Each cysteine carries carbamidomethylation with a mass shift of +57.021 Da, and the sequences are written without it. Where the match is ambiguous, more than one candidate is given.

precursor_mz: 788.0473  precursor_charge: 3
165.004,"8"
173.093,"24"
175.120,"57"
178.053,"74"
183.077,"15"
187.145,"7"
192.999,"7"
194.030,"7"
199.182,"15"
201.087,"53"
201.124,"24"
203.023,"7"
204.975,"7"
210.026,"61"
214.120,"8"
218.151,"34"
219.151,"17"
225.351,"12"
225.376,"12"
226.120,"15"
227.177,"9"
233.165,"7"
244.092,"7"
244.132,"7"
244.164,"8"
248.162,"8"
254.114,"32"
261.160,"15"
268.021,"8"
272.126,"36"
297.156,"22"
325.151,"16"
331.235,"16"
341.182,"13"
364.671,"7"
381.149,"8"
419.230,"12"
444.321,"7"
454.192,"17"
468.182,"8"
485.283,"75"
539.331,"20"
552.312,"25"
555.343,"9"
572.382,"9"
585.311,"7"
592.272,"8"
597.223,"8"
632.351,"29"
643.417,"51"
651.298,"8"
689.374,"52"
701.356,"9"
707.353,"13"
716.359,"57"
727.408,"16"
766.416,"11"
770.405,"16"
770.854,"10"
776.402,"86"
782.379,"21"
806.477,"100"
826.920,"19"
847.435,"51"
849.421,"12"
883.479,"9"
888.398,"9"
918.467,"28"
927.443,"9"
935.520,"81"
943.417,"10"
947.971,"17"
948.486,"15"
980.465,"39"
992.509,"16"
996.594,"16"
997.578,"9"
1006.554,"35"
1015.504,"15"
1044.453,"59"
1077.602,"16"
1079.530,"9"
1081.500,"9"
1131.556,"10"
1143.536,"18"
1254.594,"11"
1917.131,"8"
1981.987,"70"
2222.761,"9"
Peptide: [Acetyl]-SNHSEILERPETPYDITYR, 90%
Molecular formula: C103H156N28O36
Precursor error: -1.5 ppm
Explained intensity: 13%
Cleavages seen: 9 of 18
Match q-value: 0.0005
From protein: Protein phosphatase 2C homolog 1 (PTC1, P35182)
Observed mass: 2361.120 Da
Annotation: 175.12 is y1; 244.09 is b2; 381.15 is b3; 468.18 is b4; 552.31 is y4; 597.22 is b5; 782.38 is precursor-NH3(3+); 826.92 is y13(2+); 927.44 is y7; 947.97 is y15(2+); 1254.59 is y10; 1981.99 is y16

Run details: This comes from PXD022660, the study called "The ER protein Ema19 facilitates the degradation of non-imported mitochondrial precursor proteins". The study's record names Chlamydomonas reinhardtii and Saccharomyces cerevisiae. Conditions of this sample: material: cell lysate; medium: full medium with 2% glucose; extract: GFP-Trap co-immunoprecipitation, on-bead tryptic digest. The sample was digested using trypsin. For these measurements the instrument was Q Exactive HF. Charge deconvolution was applied to those fragments whose charge was readable.